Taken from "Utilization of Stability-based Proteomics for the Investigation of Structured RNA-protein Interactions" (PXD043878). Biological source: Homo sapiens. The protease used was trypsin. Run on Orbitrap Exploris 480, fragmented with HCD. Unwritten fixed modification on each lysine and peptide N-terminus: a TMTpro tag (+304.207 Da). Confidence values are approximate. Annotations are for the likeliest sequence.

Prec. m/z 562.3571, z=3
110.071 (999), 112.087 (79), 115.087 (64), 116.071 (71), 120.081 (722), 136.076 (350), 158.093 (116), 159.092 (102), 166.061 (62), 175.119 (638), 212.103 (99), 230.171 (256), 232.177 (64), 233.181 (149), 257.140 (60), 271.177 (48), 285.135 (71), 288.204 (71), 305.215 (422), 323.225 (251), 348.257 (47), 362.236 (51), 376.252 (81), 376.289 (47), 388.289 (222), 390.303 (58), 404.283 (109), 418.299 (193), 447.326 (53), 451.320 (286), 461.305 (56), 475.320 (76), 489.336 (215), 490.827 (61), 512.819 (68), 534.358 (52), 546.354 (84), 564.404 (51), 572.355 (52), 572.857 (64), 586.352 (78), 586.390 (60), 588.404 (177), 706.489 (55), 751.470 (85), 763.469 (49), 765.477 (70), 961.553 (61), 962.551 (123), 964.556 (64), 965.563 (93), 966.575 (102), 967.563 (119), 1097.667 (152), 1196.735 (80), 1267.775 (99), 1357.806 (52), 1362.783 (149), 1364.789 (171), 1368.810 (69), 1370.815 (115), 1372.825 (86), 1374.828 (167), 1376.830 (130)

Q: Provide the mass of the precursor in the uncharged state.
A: First m/z − 1.00728, then × 3: 1684.049 Da.

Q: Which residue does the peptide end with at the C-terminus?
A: Arginine, i.e. R.

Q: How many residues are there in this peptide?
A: Number of residues: 9.

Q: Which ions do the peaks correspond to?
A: 112.087 Imm-R-NH3 | 136.076 Imm-Y | 158.093 y1-NH3 | 175.119 y1 | 305.215 whole tag | 390.303 a1 | 418.299 b1 | 489.336 b2 | 588.404 b3 | 706.489 y3 | 751.470 b4 | 1097.667 y6 | 1196.735 y7 | 1267.775 y8

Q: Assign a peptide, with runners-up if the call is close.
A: LAVYIDKVR
Match probability: 99%